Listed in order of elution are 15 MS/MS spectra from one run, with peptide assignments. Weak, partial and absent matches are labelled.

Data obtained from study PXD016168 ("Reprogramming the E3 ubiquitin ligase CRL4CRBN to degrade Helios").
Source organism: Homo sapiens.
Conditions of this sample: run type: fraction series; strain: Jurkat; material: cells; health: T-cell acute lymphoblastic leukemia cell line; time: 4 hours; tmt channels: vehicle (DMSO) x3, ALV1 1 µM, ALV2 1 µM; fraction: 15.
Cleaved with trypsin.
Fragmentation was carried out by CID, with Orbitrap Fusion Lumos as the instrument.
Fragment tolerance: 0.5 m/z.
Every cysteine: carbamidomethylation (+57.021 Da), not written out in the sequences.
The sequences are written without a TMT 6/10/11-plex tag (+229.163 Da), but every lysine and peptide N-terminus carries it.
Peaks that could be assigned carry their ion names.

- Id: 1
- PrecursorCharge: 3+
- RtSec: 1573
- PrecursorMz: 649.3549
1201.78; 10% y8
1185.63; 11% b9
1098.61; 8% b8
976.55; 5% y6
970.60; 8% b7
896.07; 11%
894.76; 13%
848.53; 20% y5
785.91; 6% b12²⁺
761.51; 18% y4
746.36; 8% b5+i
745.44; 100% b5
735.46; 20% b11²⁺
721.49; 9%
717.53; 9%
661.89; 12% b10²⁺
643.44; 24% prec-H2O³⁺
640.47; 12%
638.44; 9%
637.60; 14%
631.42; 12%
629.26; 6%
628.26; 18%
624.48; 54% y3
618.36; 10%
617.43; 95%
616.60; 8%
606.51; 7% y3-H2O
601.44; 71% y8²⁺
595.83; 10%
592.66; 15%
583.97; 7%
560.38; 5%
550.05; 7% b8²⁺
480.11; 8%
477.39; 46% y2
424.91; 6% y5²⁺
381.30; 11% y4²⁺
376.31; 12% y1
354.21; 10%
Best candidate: SNSQVPQQSHFTK
Assignment confidence: 99%
Alternative assignments: none found
Modifications: only the fixed ones; Bonds covered: 7 of 12; Protein: Transcription termination factor 2 (TTF2, Q9UNY4); Precursor neutral mass: 1945.043 Da; Stretches of unproven order: S1-V5, P6-Q7

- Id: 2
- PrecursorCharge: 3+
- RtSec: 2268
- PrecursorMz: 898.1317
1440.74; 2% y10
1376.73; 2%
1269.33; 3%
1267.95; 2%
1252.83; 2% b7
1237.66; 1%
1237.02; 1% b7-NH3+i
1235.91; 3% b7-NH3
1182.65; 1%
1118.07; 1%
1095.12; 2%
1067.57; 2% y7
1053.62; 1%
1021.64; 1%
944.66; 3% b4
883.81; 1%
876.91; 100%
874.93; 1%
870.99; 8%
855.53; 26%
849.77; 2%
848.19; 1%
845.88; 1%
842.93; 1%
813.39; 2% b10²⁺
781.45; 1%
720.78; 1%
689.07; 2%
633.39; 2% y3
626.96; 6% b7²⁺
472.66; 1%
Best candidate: VEEKPPNPM[Oxidation]EGM[Oxidation]TEEQK
Assignment confidence: 90%
Alternative assignments: none found
Modifications: oxidation on M9 and oxidation on M12; Bonds covered: 4 of 16; Protein: Chaperone Ric-8A (RIC8A, Q9NPQ8); Precursor neutral mass: 2691.373 Da; Stretches of unproven order: V1-K4, P5-N7, P8-E10, G11-E14, E15-K17

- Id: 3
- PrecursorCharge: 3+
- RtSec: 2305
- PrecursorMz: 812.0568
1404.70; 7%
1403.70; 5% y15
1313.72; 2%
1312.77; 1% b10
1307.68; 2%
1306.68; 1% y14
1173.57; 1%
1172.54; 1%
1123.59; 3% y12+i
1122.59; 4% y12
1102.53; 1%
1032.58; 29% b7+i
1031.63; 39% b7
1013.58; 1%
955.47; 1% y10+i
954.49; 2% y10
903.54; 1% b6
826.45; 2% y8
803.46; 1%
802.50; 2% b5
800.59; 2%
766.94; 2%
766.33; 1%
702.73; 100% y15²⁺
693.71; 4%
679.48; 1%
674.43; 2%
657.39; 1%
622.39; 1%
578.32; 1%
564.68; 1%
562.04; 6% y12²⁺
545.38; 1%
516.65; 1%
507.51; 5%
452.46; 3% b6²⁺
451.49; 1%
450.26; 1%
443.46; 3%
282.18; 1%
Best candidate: VSEEQTQPPSPAGAGM[Oxidation]STAMGR
Assignment confidence: 55%
Alternative assignments: VSEEQTQPPSPAGAGMSTAM[Oxidation]GR (confidence 35%)
The site of the modification is ambiguous.
Protein: Gamma-interferon-inducible protein 16 (IFI16, Q16666); Precursor neutral mass: 2433.149 Da

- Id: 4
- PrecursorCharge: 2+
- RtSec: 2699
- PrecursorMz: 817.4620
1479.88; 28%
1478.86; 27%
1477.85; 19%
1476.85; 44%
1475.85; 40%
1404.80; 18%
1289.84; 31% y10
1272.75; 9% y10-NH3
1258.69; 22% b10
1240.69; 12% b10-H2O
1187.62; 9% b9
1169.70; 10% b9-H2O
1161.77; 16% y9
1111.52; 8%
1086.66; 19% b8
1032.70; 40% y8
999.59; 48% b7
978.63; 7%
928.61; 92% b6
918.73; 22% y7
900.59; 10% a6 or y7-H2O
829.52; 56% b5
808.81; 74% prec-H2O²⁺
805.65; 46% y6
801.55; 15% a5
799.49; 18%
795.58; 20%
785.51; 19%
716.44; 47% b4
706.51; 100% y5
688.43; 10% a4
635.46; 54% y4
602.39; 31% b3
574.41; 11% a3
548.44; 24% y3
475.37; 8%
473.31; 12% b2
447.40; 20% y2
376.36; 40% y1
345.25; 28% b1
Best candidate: DQENLVASTAK
Assignment confidence: 99%
Alternative assignments: none found
Modifications: only the fixed ones; Bonds covered: 10 of 10; Protein: Zinc finger and BTB domain-containing protein 11 (ZBTB11, O95625); Precursor neutral mass: 1632.909 Da; Stretches of unproven order: none

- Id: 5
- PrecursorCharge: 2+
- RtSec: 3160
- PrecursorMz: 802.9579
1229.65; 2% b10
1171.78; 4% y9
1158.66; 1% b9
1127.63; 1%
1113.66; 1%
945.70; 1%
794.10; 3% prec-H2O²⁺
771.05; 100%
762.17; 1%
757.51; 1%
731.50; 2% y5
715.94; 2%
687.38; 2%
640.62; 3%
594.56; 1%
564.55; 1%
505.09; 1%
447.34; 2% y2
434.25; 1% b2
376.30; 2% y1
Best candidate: GM[Oxidation]PETLGQVAK
Assignment confidence: 90%
Alternative assignments: none found
Modifications: oxidation on M2; Bonds covered: 4 of 10; Protein: TELO2-interacting protein 2 (TTI2, Q6NXR4); Precursor neutral mass: 1603.901 Da; Stretches of unproven order: G1-M2, P3-L6, G7-V9

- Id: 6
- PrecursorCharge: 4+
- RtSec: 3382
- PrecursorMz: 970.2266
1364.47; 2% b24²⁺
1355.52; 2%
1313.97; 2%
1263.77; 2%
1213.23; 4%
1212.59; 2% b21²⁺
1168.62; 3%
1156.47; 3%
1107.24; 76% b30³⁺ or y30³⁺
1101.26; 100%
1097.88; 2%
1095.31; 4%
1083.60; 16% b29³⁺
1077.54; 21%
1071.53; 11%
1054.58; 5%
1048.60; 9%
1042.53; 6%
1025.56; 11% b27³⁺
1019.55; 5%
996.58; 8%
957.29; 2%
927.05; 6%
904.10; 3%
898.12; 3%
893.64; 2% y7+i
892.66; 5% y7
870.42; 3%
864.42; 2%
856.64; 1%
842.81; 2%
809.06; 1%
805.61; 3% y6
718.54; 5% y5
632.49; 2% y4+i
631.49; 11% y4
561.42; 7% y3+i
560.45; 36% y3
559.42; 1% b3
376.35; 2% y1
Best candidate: EVTSAHTAEETTGNNHSSLDLTTTCVSSSAPSK
Assignment confidence: 90%
Alternative assignments: none found
Modifications: only the fixed ones; Bonds covered: 9 of 32; Protein: Forkhead box protein P1 (FOXP1, Q9H334); Precursor neutral mass: 3876.877 Da; Stretches of unproven order: E1-T3, S4-L21, C25-V26, P31-S32

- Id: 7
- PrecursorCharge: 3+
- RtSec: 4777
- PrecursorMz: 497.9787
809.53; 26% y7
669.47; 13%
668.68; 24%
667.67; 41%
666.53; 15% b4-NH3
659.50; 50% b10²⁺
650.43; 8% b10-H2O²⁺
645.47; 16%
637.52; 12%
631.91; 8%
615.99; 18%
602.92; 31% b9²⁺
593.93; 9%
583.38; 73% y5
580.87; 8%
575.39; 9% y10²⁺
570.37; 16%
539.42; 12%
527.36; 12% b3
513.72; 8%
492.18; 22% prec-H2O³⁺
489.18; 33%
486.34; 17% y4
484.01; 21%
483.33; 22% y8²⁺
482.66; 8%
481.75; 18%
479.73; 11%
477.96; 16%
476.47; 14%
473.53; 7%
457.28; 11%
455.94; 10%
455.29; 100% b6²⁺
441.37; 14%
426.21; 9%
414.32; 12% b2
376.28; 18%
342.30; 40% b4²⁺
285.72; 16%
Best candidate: LALRPEPPTLR
Assignment confidence: 99%
Alternative assignments: none found
Modifications: only the fixed ones; Bonds covered: 8 of 10; Protein: Ubiquitin carboxyl-terminal hydrolase 21 (USP21, Q9UK80); Precursor neutral mass: 1490.914 Da; Stretches of unproven order: P5-E6, P8-T9

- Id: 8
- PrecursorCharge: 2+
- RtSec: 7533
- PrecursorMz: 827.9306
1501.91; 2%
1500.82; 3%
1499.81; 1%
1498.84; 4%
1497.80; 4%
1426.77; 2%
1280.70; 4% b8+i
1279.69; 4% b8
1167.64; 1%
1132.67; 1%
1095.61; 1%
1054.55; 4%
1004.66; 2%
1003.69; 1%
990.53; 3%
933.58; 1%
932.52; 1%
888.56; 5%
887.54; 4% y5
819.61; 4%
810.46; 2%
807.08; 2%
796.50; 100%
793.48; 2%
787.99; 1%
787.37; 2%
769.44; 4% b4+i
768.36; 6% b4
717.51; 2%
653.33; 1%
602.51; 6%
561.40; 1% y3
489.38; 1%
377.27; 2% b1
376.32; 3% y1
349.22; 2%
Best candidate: FFEDYYGQK
Assignment confidence: 90%
Alternative assignments: none found
Modifications: only the fixed ones; Bonds covered: 4 of 8; Protein: Polycomb group protein ASXL1 (ASXL1, Q8IXJ9); Precursor neutral mass: 1653.847 Da; Stretches of unproven order: F2-D4, G7-Q8

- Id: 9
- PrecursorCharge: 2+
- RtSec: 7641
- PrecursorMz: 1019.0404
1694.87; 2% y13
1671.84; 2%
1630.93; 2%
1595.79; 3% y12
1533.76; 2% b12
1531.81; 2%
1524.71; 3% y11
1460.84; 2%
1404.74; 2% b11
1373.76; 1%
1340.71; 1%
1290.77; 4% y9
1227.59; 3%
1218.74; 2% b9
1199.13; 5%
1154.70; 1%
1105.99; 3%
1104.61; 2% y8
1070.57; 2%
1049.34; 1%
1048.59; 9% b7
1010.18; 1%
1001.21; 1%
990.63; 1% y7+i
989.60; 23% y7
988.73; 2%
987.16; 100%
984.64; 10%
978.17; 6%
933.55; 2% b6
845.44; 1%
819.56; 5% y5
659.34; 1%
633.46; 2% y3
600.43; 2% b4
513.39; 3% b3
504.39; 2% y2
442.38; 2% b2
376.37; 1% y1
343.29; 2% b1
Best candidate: IVASM[Oxidation]WDGLGEEQK
Assignment confidence: 99%
Alternative assignments: none found
Modifications: oxidation on M5; Bonds covered: 11 of 13; Protein: Thymocyte selection-associated high mobility group box protein TOX (TOX, O94900); Precursor neutral mass: 2036.066 Da; Stretches of unproven order: G8-L9, G10-E11

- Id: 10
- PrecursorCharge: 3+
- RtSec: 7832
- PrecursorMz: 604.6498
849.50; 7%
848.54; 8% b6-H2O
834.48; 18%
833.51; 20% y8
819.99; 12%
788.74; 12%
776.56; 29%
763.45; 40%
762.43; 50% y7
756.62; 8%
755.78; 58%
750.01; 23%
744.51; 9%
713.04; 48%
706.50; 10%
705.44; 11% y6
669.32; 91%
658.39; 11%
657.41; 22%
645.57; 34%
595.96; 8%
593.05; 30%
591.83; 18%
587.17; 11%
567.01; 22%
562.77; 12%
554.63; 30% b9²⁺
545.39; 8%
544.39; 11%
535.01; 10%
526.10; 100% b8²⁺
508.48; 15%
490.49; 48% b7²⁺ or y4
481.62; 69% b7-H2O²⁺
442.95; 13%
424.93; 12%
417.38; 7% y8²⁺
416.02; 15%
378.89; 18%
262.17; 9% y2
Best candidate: DSLFSSLAGSQDLSR
Assignment confidence: 90%
Alternative assignments: none found
Modifications: only the fixed ones; Bonds covered: 4 of 14; Protein: Rho guanine nucleotide exchange factor 18 (ARHGEF18, Q6ZSZ5); Precursor neutral mass: 1810.928 Da; Stretches of unproven order: D1-L7, S10-L13, S14-R15

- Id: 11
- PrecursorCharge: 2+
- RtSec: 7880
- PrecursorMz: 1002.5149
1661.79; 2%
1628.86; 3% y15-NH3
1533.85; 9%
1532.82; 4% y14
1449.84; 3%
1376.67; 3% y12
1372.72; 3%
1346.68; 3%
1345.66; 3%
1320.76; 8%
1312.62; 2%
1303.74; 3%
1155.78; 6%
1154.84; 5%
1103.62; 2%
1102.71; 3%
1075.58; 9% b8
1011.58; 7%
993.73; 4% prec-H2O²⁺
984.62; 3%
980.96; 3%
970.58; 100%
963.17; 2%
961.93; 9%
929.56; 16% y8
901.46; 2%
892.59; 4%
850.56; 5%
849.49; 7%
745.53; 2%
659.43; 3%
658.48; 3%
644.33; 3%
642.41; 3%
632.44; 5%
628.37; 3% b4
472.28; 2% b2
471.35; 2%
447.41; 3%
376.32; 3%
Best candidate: ELGVGQM[Oxidation]DWGNNLGLR
Assignment confidence: 60%
Alternative assignments: none found
Precursor neutral mass: 2003.015 Da

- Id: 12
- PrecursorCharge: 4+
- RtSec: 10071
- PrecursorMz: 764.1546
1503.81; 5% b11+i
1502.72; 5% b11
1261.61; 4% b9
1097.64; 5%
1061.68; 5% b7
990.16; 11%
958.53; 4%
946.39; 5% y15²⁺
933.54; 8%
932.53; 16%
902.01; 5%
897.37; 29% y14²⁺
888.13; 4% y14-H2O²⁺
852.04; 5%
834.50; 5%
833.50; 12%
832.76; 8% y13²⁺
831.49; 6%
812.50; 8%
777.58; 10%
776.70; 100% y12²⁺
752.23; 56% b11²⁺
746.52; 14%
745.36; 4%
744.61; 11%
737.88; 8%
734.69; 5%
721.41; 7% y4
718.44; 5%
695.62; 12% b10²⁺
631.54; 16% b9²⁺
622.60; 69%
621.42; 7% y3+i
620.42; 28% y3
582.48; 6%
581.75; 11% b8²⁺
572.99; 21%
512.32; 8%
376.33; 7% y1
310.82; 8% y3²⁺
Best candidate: NENPVDYTVQIPPSTTYAITPM[Oxidation]K
Assignment confidence: 90%
Alternative assignments: none found
Modifications: oxidation on M22; Bonds covered: 8 of 22; Protein: Interleukin enhancer-binding factor 3 (ILF3, Q12906); Precursor neutral mass: 3052.589 Da; Stretches of unproven order: N1-Y7, P12-I19, P21-M22

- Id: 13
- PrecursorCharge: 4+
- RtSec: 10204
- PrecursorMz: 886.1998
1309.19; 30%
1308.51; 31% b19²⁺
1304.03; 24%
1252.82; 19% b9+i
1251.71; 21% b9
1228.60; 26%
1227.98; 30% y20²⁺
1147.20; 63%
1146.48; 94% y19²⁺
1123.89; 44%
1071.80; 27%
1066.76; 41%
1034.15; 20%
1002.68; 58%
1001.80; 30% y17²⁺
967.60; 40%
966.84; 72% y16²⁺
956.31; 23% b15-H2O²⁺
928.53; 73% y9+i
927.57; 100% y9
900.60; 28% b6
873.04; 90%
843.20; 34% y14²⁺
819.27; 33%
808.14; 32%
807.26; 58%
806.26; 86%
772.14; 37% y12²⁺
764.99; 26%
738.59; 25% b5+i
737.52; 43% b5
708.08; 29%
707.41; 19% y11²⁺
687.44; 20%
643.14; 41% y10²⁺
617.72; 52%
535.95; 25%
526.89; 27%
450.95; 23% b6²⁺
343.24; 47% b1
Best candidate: IPPSLYSTYCQACSAAEEKPEDAALGVR
Assignment confidence: 99%
Alternative assignments: none found
Modifications: only the fixed ones; Bonds covered: 12 of 27; Protein: Fanconi anemia group A protein (FANCA, O15360); Precursor neutral mass: 3540.770 Da; Stretches of unproven order: P2-L5, S7-T8, C10-Q11, C13-S14, P20-R28

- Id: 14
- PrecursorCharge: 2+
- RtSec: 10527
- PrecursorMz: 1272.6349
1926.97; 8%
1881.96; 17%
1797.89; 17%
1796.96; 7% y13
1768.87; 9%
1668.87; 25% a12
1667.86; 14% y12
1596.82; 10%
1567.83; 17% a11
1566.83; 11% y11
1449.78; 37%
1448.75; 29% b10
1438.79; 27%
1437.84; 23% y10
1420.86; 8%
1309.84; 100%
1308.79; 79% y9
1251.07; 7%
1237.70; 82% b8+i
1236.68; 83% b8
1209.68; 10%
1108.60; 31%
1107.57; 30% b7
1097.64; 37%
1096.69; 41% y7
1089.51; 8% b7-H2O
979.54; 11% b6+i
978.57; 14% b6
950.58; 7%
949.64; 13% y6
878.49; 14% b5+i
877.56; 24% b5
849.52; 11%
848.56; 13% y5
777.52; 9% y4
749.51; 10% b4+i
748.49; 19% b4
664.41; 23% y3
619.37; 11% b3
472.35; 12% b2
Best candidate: LEFEETEEPDFTALCQK
Assignment confidence: 99%
Alternative assignments: none found
Modifications: only the fixed ones; Bonds covered: 12 of 16; Protein: Retinoblastoma-associated protein (RB1, P06400); Precursor neutral mass: 2543.255 Da; Stretches of unproven order: L1-E2, P9-D10, C15-K17

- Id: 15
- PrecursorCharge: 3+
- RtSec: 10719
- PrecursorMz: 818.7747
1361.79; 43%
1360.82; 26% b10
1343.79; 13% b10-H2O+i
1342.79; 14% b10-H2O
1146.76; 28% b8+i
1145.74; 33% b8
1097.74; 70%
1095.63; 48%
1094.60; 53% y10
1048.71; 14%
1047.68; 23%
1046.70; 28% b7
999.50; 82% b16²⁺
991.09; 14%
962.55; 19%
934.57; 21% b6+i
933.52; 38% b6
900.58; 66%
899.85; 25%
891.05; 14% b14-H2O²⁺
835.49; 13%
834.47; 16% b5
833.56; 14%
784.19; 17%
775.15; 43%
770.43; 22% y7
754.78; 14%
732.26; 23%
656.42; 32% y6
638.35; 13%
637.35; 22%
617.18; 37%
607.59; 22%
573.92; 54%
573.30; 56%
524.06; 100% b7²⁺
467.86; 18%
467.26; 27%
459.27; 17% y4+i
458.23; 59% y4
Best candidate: DYVVQVIVSQPVQNPTPVEN
Assignment confidence: 90%
Alternative assignments: none found
Modifications: only the fixed ones; Bonds covered: 8 of 19; Protein: Ubiquitin domain-containing protein 2 (UBTD2, Q8WUN7); Precursor neutral mass: 2453.302 Da; Stretches of unproven order: D1-Q5, S9-Q10, P11-Q13, P15-T16, P17-N20